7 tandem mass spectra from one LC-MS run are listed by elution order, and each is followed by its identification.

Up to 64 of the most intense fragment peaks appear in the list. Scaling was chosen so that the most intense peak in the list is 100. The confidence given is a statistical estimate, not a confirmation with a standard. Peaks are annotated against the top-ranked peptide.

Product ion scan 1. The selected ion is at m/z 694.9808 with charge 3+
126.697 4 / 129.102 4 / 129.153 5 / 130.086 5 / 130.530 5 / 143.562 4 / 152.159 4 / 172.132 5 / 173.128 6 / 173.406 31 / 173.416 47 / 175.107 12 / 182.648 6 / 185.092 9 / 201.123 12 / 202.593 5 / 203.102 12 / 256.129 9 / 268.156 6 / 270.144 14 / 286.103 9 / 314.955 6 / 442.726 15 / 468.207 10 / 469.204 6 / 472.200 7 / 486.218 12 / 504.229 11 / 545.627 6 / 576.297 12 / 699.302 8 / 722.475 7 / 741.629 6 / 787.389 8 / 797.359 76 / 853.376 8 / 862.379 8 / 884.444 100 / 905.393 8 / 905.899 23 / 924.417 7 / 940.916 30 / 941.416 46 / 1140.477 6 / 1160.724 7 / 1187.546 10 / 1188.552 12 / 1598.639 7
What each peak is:
| m/z | ion |
|---|---|
| 175.11 | a2 |
| 185.09 | b2-H2O |
| 203.10 | b2 |
| 256.13 | b3-H2O |
| 472.20 | b5-H2O |
| 699.30 | y12 2+ |
| 797.36 | y14 2+ |
| 853.38 | y7 |
| 905.39 | y16 2+ |
| 924.42 | y8 |
| 940.92 | y17 2+ |
| 941.42 | y17 2+ M+1 |
| 1140.48 | y10 |
First choice: TTASEPVEQSEATSKDC(+57.02)SR (90%)
Measured neutral mass: 2081.921 Da
Probably mixed in: VTSSEPPNPASSSK/2 at m/z 694.34, with b2 201.12, b5 504.23, y6 576.30, y8 787.39, y9 884.44, y12 1187.55

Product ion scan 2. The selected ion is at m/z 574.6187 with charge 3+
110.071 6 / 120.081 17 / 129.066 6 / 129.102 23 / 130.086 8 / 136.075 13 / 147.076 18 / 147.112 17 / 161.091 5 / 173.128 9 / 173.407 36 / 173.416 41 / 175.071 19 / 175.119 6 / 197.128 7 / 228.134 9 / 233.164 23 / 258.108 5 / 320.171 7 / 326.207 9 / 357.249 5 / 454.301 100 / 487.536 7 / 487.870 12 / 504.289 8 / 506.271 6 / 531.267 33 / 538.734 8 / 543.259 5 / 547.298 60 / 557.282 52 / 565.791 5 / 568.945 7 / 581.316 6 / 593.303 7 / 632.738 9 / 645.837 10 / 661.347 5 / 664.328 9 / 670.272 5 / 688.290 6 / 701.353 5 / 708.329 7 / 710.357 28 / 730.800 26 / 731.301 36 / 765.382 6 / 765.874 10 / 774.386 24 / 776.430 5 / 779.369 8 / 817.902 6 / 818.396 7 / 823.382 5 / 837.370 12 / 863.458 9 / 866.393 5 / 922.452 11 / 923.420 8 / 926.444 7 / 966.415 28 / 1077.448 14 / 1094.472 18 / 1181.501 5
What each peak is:
| m/z | ion |
|---|---|
| 129.10 | y1-H2O |
| 130.09 | y1-NH3 |
| 136.08 | imm. Y |
| 147.08 | a2 |
| 147.11 | y1 |
| 175.07 | b2 |
| 320.17 | y6-NH3 2+ |
| 357.25 | y3 |
| 454.30 | y4 |
| 506.27 | int. VRSY |
| 568.95 | prec-NH3 3+ |
| 581.32 | y10 2+ |
| 645.84 | y11 2+ |
| 701.35 | y12-H2O 2+ |
| 710.36 | y12 2+ |
| 765.38 | y13-H2O 2+ |
| 765.87 | y13-NH3 2+ |
| 774.39 | y13 2+ |
| 779.37 | b14-H2O 2+ |
| 817.90 | y14 2+ |
First choice: SSQEEVRSYSDPPLK (99%)
Measured neutral mass: 1720.834 Da

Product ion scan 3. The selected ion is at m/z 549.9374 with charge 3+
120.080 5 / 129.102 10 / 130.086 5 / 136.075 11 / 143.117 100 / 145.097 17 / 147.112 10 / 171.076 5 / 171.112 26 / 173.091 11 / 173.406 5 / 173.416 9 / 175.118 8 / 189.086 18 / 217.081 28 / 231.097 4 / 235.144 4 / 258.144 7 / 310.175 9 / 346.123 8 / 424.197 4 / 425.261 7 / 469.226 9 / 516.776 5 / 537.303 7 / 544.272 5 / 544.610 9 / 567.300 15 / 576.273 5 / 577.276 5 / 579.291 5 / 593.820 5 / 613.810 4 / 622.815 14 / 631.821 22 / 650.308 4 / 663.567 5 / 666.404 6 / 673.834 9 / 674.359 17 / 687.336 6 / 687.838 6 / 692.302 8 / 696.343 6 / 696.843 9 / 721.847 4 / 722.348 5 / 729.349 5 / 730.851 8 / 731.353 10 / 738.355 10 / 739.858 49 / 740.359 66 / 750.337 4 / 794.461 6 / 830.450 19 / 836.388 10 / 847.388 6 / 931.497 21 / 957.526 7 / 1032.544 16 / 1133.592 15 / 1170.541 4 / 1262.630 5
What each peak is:
| m/z | ion |
|---|---|
| 136.08 | imm. Y |
| 145.10 | a2 |
| 173.09 | b2 |
| 175.12 | y1 |
| 425.26 | y3 |
| 593.82 | y9 2+ |
| 666.40 | y5 |
| 673.83 | y10 2+ |
| 729.35 | y11-H2O 2+ |
| 738.36 | y11 2+ |
| 794.46 | y6 |
| 957.53 | y7 |
First choice: TAEC(+57.02)TQYQQILHR (90%)
Measured neutral mass: 1646.790 Da

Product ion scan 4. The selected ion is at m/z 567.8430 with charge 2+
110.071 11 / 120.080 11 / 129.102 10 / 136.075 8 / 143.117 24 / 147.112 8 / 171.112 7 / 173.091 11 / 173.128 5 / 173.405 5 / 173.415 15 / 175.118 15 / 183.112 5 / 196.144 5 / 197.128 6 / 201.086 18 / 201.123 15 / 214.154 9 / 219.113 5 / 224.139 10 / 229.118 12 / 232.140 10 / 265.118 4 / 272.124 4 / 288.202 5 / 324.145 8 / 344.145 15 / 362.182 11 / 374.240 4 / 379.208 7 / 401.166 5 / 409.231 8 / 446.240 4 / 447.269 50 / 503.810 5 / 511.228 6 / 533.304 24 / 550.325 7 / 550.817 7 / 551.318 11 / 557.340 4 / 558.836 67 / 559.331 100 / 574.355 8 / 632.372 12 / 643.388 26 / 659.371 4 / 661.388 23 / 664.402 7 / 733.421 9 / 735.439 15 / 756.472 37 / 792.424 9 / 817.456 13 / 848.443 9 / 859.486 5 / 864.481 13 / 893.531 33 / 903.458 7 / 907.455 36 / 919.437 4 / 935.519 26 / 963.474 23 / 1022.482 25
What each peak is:
| m/z | ion |
|---|---|
| 110.07 | imm. H |
| 175.12 | y1 |
| 214.15 | a2 |
| 224.14 | b2-H2O |
| 288.20 | y2 |
| 362.18 | b3-NH3 |
| 379.21 | b3 |
| 447.27 | y7 2+ |
| 503.81 | y8 2+ |
| 558.84 | prec-H2O 2+ |
| 559.33 | prec-NH3 2+ |
| 643.39 | y5 |
| 756.47 | y6 |
| 893.53 | y7 |
First choice: QLHLNQLIR (99%)
Measured neutral mass: 1133.671 Da
Probably mixed in: LDDMSSIVQK/2 at m/z 568.29, with y1 147.11, b2 229.12, b3 344.15, y3 374.24, y5 574.36, y6 661.39, y7 792.42, y8 907.46, y9 1022.48

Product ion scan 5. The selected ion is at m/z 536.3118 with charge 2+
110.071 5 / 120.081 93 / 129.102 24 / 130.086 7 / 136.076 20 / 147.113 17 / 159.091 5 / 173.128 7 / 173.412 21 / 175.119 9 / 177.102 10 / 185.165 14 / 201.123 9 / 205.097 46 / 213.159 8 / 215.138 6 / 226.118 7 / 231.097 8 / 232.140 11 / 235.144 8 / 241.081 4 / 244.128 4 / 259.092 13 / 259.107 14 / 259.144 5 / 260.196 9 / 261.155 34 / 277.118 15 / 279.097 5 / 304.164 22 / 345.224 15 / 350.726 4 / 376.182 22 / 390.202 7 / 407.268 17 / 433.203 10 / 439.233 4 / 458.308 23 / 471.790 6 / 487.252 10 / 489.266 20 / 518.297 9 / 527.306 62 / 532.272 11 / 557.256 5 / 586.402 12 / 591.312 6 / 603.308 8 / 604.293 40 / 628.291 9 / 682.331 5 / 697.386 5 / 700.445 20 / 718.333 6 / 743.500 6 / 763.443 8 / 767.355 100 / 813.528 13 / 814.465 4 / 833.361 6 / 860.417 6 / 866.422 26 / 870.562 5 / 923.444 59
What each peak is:
| m/z | ion |
|---|---|
| 175.12 | y1 |
| 232.14 | y2 |
| 345.22 | y3 |
| 458.31 | y4 |
| 527.31 | prec-H2O 2+ |
First choice: KENELLLGR (90%)
Measured neutral mass: 1070.609 Da
Probably mixed in: FGVYDIDNK/2 at m/z 535.76, with y1 147.11, b2 205.10, y2 261.16, b3 304.16, y3 376.18, y4 489.27, y5 604.29, y6 767.36, y7 866.42, y8 923.44

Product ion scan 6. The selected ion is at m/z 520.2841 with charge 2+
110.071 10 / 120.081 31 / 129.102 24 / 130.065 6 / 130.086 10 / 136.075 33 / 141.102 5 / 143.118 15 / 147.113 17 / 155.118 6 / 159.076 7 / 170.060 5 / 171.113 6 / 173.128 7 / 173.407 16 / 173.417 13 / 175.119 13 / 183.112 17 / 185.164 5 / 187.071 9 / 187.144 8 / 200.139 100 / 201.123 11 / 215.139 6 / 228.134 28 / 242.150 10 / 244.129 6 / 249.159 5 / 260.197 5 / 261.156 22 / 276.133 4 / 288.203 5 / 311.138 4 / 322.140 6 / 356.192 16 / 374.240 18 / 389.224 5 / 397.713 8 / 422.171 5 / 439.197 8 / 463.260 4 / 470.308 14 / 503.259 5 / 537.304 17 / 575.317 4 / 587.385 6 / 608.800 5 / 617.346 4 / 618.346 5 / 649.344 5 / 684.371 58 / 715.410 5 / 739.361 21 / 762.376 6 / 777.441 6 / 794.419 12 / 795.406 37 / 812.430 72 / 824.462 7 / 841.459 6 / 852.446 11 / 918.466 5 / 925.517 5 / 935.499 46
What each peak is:
| m/z | ion |
|---|---|
| 120.08 | imm. F |
| 129.10 | y1-H2O |
| 130.09 | y1-NH3 |
| 136.08 | imm. Y |
| 147.11 | y1 |
| 200.14 | a2 |
| 228.13 | b2 |
| 242.15 | int. LQ |
| 244.13 | y2-NH3 |
| 261.16 | y2 |
| 276.13 | int. QF |
| 311.14 | int. FY |
| 356.19 | b3 |
| 374.24 | y3 |
| 439.20 | int. QFY |
| 463.26 | y7 2+ |
| 503.26 | b4 |
| 537.30 | y4 |
| 684.37 | y5 |
| 762.38 | b6-NH3 |
| 795.41 | y6-NH3 |
| 812.43 | y6 |
| 925.52 | y7 |
First choice: NLQFYLNK (99%)
Measured neutral mass: 1038.554 Da

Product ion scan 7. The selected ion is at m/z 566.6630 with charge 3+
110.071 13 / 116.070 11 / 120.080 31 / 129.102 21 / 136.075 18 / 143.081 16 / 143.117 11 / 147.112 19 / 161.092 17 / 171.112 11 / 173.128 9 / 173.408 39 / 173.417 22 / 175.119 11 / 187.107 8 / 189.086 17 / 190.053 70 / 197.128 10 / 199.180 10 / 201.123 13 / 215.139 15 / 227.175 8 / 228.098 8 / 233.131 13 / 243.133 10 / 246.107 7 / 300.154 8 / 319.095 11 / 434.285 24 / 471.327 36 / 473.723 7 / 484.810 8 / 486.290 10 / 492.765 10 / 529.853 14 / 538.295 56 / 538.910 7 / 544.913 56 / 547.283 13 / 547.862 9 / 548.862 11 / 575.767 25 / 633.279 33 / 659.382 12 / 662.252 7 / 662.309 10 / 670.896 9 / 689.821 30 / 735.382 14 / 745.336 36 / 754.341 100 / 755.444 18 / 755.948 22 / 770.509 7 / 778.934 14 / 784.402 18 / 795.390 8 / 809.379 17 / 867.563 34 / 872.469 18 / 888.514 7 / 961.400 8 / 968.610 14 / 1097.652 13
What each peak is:
| m/z | ion |
|---|---|
| 129.10 | y1-H2O |
| 147.11 | y1 |
| 161.09 | a2 |
| 189.09 | b2 |
| 228.10 | b3-H2O |
| 246.11 | b3 |
| 434.29 | y8 2+ |
| 471.33 | y4 |
| 484.81 | y9 2+ |
| 755.44 | y14 2+ |
| 755.95 | y14 2+ M+1 |
| 770.51 | y7 |
| 867.56 | y8 |
| 968.61 | y9 |
| 1097.65 | y10 |
First choice: STGLELETPSLVPVKK (99%)
Measured neutral mass: 1696.967 Da

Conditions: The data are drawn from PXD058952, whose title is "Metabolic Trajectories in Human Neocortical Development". Origin (species): Homo sapiens. Digestion enzyme: trypsin. Tandem mass spectra were obtained on Orbitrap Fusion by means of HCD fragmentation.